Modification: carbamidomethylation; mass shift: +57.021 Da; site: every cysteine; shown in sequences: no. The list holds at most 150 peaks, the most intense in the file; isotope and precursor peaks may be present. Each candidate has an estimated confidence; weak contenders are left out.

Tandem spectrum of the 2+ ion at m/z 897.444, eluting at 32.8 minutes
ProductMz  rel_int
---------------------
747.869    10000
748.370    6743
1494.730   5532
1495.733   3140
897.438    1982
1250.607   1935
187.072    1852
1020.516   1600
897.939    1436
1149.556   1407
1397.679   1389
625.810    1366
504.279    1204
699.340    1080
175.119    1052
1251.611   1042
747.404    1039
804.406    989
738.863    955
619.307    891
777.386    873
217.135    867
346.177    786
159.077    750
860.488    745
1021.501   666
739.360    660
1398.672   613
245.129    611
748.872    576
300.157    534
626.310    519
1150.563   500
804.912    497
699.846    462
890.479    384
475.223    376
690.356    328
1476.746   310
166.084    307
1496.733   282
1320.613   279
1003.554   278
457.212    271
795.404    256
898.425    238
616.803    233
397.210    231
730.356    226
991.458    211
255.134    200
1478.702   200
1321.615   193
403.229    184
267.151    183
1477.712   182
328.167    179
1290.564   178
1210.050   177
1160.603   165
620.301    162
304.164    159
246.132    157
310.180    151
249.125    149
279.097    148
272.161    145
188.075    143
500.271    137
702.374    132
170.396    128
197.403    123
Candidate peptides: {"DALPFTECLKDTVER": "99%"}
Calculated mass: 1792.8666 Da | Explained intensity: 90% | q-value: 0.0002 | Residues the ladder does not order: D1-A2
Peaks accounted for: 175.119 is y1 | 304.164 is y2 | 403.229 is y3 | 504.279 is y4 | 619.307 is y5 | 747.404 is y6 | 860.488 is y7 | 1020.516 is y8 | 1149.556 is y9 | 1250.607 is y10 | 625.810 is y10 2+ | 1397.679 is y11 | 699.340 is y11 2+ | 1494.730 is y12 | 747.869 is y12 2+ | 804.406 is y13 2+ | 187.072 is b2 | 300.157 is b3 | 397.210 is b4 | 616.803 is y10-H2O 2+ | 1477.712 is y12-NH3 | 738.863 is y12-H2O 2+ | 795.404 is y13-H2O 2+ | 159.077 is a2 | 272.161 is a3 | 897.438 is parent 2+ | 217.135 is int(PF-CO) | 245.129 is int(PF) | 249.125 is int(FT) | 328.167 is int(PFT-H2O) | 346.177 is int(PFT) | 475.223 is int(PFTE) | 188.075 is b2 13C | 246.132 is int(PF) 13C | 626.310 is y10 2+ 13C | 699.846 is y11 2+ 13C | 739.360 is y12-H2O 2+ 13C | 748.370 is y12 2+ 13C | 748.872 is y12 2+ 13C2 | 804.912 is y13 2+ 13C | 897.939 is parent 2+ 13C | 1150.563 is y9 13C | 1251.611 is y10 13C | 1398.672 is y11 13C | 1495.733 is y12 13C | 1496.733 is y12 13C2

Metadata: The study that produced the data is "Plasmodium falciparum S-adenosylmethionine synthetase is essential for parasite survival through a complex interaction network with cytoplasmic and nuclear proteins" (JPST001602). Experimental condition: organism: Plasmodium falciparum; strain: NF54; extract: streptavidin pull-down of biotinylated proteins; method: nanoLC-MS/MS Orbitrap Exploris 480 DDA positive mode. Proteolysis: trypsin. Peptide fragmentation: HCD.